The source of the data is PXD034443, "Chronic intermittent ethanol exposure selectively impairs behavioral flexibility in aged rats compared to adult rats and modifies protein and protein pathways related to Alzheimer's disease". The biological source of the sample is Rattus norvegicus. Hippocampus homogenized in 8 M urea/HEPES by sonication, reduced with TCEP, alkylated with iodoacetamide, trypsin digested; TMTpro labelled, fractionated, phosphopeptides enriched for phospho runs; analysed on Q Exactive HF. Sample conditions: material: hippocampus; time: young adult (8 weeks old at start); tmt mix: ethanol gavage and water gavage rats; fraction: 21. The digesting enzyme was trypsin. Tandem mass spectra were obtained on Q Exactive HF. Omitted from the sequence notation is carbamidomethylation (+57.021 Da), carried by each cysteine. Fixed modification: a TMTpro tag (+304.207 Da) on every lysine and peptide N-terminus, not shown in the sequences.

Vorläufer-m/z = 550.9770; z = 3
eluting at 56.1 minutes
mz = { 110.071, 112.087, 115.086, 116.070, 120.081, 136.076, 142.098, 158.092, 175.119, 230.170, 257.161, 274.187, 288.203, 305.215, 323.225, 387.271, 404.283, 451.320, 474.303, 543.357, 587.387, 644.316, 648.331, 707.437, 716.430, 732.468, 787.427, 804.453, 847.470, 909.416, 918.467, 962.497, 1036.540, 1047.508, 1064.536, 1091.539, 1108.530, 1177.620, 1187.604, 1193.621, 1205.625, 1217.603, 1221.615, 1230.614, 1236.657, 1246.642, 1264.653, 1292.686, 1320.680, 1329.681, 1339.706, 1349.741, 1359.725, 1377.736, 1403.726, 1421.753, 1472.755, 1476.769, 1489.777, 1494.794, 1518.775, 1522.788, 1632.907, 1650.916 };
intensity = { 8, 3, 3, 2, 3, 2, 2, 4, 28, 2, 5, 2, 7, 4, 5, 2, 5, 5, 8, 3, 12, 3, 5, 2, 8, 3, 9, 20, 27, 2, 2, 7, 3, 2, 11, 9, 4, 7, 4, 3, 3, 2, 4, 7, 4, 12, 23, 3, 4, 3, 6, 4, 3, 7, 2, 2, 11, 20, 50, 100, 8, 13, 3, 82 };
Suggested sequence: VREDMELSLVR
Confidence: firm, 99%
Runners-up: none
Modified residues: only the fixed ones; Formula: C64[13C]7H124N18[15N]2O22S; Intensity explained: 52%; Backbone bonds with an ion: 10 of 10; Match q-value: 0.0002; From protein: Arf-GAP with coiled-coil, ANK repeat and PH domain-containing protein (Acap3, A0A8I6A5L6); Residues: 128-138; Species: Rattus norvegicus; Precursor neutral mass: 1649.909 Da
Identified fragments:
- 175.119: y1
- 274.187: y2
- 387.271: y3
- 474.303: y4
- 587.387: y5
- 716.430: y6
- 847.470: y7
- 962.497: y8
- 1091.539: y9
- 404.283: b1
- 804.453: b4
- 1064.536: b6
- 1177.620: b7
- 1264.653: b8
- 1377.736: b9
- 158.092: y1-NH3
- 257.161: y2-NH3
- 1230.614: y10-NH3
- 543.357: b2-NH3
- 787.427: b4-NH3
- 918.467: b5-NH3
- 1047.508: b6-NH3
- 1246.642: b8-H2O
- 1359.725: b9-H2O
- 1036.540: a6
- 1236.657: a8
- 1349.741: a9
- 1650.916: precursor
- 112.087: R-NH3 immonium
- 305.215: intact tag